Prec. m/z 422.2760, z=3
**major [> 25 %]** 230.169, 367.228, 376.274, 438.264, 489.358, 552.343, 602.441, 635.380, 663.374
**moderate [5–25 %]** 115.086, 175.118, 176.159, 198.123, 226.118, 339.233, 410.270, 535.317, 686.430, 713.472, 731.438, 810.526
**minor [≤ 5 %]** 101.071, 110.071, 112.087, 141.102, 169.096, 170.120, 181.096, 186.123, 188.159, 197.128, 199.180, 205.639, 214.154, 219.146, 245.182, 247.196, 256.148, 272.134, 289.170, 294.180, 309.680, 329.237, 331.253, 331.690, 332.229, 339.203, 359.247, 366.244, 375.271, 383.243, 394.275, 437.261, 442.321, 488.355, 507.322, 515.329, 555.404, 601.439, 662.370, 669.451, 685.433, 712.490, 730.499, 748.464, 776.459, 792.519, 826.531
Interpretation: (+229.16)-HAPQILK(+229.16)
Confidence: confident
PTMs: a TMT 6/10/11-plex tag on the N-terminus and a TMT 6/10/11-plex tag on K7; Elemental formula: C53[13C]8H103N13[15N]2O13; Theoretical neutral mass: 1263.8069 Da; Precursor error: -0.6 ppm; From protein: Signal transducer and activator of transcription (NEMVEDRAFT_v1g241935, A7S084); Species: Nematostella vectensis; Measured neutral mass: 1263.806 Da
Ions assigned: 438.264 b2, 489.358 y2, 376.274 y1, 663.374 b4, 367.228 b1, 635.380 a4, 230.169 whole tag, 602.441 y3, 535.317 b3, 226.118 internal-PQ, 713.472 y4-NH3, 339.233 a1, 410.270 a2, 198.123 internal-PQ-CO, 810.526 y5-NH3, 507.322 a3, 101.071 Imm-Q, 730.499 y4, 748.464 a5, 776.459 b5, 169.096 internal-AP, 141.102 internal-AP-CO, 245.182 y2^2, 339.203 internal-PQI, 712.490 y4-H2O, 110.071 Imm-H, 359.247 y1-NH3

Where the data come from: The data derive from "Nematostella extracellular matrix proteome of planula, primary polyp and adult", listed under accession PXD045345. Source species: Nematostella vectensis. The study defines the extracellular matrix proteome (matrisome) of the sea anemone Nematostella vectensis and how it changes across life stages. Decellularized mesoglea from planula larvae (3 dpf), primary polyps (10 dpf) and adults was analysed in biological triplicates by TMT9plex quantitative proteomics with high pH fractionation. Sample details: material: decellularized mesoglea (extracellular matrix). The protease used was trypsin. Which instrument? Q Exactive.